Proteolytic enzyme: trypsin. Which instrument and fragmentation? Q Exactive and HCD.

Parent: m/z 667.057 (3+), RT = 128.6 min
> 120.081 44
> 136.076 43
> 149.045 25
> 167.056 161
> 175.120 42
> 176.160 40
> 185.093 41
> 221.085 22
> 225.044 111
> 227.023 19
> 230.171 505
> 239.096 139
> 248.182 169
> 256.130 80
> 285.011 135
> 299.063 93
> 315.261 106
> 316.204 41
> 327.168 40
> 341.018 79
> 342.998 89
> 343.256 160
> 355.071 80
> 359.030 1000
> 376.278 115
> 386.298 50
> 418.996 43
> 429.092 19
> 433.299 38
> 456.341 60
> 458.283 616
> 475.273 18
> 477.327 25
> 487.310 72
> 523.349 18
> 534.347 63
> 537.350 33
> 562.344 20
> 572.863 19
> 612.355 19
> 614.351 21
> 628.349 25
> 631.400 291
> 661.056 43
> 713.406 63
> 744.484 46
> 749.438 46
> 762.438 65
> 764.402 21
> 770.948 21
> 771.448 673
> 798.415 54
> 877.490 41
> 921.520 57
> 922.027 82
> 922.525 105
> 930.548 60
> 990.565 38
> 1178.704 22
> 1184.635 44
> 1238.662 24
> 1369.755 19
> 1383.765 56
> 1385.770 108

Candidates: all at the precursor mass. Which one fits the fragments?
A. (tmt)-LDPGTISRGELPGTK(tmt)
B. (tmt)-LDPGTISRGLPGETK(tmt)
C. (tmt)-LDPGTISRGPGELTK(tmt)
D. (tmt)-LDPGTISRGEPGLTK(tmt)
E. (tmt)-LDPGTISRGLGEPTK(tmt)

Choice A ((tmt)-LDPGTISRGELPGTK(tmt)).

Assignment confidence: 99%
Fragment ions:
771.448 → y13 2+
458.283 → b2
230.171 → intact tag
631.400 → y4
343.256 → b1
376.278 → y1
315.261 → a1
256.130 → int(PGT)
762.438 → y13-H2O 2+
713.406 → b5
534.347 → y3
930.548 → y7
744.484 → y5
661.056 → prec-H2O 3+
316.204 → y4 2+
628.349 → b10 2+
477.327 → y2
1238.662 → b10-NH3
612.355 → b4